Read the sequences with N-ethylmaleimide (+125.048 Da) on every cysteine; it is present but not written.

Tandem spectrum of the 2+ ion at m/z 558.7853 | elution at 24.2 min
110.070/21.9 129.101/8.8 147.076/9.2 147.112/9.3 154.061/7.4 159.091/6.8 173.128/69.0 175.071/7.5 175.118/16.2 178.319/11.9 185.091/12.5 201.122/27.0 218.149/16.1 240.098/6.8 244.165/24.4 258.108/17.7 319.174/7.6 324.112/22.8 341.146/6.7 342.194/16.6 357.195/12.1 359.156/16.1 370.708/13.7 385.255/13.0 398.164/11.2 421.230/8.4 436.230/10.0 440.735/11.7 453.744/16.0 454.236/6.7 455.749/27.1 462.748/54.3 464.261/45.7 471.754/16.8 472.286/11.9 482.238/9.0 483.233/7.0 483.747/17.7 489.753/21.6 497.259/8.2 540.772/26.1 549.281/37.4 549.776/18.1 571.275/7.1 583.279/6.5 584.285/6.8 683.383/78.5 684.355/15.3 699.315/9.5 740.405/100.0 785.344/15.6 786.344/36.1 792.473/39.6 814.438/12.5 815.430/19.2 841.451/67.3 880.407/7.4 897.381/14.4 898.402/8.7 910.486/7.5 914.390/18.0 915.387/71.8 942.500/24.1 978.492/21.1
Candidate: SSTTGPNSPLR
Est. probability: 99%
Mods: none
Elemental formula: C45H77N15O18
Theoretical neutral mass: 1115.5571 Da
Bond coverage: 7 of 10
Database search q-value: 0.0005
Ion assignments:
a2	147.076
b2	175.071
y1	175.118
b3-H2O	258.108
y6^2+	342.194
b4-H2O	359.156
y7^2+	370.708
y3	385.255
y8^2+	421.230
y9-H2O^2+	462.748
y9^2+	471.754
y4	472.286
precursor-H2O^2+	549.776
y6	683.383
y7	740.405
y8	841.451
y9	942.500

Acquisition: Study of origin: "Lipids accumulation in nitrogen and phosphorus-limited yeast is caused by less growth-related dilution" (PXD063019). Species listed for the study: Yarrowia lipolytica and Rhodotorula toruloides. Sample conditions: strain: IFO0880; material: cells; method: label-free data-dependent acquisition, Orbitrap Fusion Lumos. The protease used was trypsin. Fragmented using HCD.